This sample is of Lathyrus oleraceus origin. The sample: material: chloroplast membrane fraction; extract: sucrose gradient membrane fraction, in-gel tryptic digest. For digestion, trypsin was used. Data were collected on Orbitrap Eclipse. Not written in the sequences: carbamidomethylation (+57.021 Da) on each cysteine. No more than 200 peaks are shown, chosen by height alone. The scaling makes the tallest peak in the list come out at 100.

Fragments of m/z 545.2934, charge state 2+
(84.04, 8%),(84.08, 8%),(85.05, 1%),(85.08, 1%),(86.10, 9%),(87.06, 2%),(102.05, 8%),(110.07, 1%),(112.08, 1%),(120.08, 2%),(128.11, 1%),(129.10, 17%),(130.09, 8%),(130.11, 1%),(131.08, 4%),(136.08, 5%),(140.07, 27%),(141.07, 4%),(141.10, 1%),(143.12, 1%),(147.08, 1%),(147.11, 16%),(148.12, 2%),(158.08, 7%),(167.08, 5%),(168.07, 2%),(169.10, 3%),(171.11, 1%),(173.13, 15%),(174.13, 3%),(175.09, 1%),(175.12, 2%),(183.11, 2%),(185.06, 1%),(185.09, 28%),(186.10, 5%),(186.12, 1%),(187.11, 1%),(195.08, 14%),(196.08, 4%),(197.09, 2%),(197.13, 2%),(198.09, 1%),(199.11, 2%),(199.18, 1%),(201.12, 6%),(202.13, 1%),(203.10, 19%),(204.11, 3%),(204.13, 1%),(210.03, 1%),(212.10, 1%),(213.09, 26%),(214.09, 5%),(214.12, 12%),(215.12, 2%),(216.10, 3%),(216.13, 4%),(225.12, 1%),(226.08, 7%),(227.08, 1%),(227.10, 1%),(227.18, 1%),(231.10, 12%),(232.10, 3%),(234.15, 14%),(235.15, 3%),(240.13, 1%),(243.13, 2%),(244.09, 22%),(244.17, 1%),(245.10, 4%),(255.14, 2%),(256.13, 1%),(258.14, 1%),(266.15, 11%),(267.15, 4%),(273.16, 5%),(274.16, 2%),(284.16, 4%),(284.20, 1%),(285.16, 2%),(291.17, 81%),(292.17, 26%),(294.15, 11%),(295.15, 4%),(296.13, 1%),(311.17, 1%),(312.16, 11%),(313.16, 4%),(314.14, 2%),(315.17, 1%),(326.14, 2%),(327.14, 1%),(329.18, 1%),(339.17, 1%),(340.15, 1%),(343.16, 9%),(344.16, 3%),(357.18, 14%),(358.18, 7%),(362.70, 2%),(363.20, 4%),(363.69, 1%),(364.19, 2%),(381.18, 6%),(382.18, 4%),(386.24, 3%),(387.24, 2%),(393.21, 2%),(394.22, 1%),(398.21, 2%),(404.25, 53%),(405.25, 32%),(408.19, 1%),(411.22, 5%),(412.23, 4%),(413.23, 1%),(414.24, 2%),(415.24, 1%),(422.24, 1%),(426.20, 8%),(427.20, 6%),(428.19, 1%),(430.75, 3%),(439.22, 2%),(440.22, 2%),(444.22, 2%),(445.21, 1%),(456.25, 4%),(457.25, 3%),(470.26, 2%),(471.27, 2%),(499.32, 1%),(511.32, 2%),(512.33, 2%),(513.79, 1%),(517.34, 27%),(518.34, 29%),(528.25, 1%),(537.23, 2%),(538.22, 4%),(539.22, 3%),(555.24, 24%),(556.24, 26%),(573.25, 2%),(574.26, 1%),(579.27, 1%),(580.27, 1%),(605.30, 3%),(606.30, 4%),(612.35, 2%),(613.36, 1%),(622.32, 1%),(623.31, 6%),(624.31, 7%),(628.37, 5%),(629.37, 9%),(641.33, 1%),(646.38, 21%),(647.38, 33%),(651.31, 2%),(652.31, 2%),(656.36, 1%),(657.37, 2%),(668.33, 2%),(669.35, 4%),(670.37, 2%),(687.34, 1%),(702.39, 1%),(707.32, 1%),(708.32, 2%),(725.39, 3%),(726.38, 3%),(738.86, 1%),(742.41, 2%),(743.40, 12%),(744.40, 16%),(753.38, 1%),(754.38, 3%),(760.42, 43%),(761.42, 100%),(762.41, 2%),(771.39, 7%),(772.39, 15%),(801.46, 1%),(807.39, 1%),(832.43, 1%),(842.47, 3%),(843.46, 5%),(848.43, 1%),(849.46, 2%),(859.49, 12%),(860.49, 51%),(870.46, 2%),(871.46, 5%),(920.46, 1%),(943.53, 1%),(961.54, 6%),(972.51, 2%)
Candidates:
1. ETVNEIIGSK (very strong)
Formula: C46H80N12O18; Monoisotopic mass: 1088.5714 Da; Matched intensity: 42%; Protein: Cyanobacterial aminoacyl-tRNA synthetase CAAD domain-containing protein (KIW84_045588, A0A9D4XJG1); Organism: Pisum sativum; Neutral mass: 1088.572 Da
Fragment ions: y3 = 291.17; y4 = 404.25; y7 = 760.42; y5 = 517.34; b2-H2O = 213.09; y3 isotope = 292.17; b5-H2O = 555.24; y6 = 646.38; a2 = 203.10; y1-H2O = 129.10; y1 = 147.11; int NEI = 357.18; y2 = 234.15; y8 = 859.49; b2 = 231.10; b3-H2O = 312.16; L/I immonium = 86.10; int VNE = 343.16; b4-H2O = 426.20; E-H2O immonium = 84.04; K-NH3 immonium = 84.08; y1-NH3 = 130.09; a1 = 102.05; int NEI isotope = 358.18; y6-H2O = 628.37; b2-H2O isotope = 214.09; y3-H2O = 273.16; b3-H2O isotope = 313.16; int VNEI = 456.25; y2-H2O = 216.13; a2 isotope = 204.11; int VNE isotope = 344.16; y2 isotope = 235.15; b2 isotope = 232.10; y4-H2O = 386.24; y7-H2O = 742.41; N immonium = 87.06; b6-H2O = 668.33; y1 isotope = 148.12; y3-H2O isotope = 274.16; int NEII = 470.26; b5 = 573.25; y1-H2O isotope = 130.11; int NEI-H2O = 339.17; int IGS = 258.14; int IGS-H2O = 240.13; int IIG = 284.20; int TVN = 315.17; b5 isotope = 574.26; K-NH3 immonium isotope = 85.08; E-H2O immonium isotope = 85.05; y5-H2O = 499.32